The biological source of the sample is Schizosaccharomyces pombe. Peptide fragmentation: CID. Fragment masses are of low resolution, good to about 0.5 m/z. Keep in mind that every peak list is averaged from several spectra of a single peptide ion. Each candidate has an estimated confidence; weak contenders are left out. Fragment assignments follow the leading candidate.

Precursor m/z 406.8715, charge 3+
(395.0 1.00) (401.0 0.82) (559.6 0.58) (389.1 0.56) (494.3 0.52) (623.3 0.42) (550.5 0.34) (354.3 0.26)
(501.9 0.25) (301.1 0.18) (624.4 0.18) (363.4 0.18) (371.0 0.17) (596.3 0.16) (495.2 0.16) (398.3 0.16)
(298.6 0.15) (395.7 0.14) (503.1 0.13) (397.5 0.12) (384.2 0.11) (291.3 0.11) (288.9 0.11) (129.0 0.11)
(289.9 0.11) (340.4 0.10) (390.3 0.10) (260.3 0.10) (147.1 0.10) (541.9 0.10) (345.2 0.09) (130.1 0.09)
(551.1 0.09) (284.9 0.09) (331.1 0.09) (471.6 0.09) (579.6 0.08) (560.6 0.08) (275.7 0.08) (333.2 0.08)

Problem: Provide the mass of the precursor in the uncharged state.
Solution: 1217.593 Da, i.e. (m/z − 1.00728) × 3.

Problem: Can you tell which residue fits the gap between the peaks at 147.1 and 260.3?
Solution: The residue matching the gap of 113.2 is leucine or isoleucine (L/I), residue mass 113.1.

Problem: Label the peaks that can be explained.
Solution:
- p-H2O+++, 401.0
- y9++, 559.6
- y4, 494.3
- y5, 623.3
- b3 or b6-H2O++, 354.3
- y8++, 501.9
- y5 isotope, 624.4
- b6++, 363.4
- b5, 596.3
- y4 isotope, 495.2
- b5++, 298.6
- y2, 260.3
- y1, 147.1

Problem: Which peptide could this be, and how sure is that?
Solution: TDHLEESFLK
Certainty: 99%
Competing matches: n/a

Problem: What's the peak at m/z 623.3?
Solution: The signal at m/z 623.3 corresponds to y5, namely the last 5 residues (ESFLK), charge 1+.

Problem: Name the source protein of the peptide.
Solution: UPF0303 protein P4H10.12 (SPBP4H10.12, Q9P7D6), residues 8 to 17.

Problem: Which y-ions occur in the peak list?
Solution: y1, y2, y4, y5, y8 and y9.